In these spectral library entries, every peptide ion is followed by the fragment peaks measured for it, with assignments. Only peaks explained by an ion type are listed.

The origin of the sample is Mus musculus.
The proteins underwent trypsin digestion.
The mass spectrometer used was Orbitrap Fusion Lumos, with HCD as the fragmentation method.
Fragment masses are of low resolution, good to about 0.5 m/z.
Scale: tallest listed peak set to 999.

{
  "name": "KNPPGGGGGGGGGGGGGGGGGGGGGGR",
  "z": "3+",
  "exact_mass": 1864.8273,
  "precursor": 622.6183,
  "mzs": [175.18, 226.09, 289.28, 458.99, 494.37, 504.23, 517.25, 574.11, 616.52, 688.12, 745.36],
  "intensities": [214, 309, 337, 417, 249, 378, 796, 803, 999, 529, 737],
  "ann": ["y1", "b2-NH3", "y3", "y14^2+", "b5", "b14^2+", "y7", "y8", "p-H2O^3+", "y10", "y11"]
}
ID confidence: secure, 99%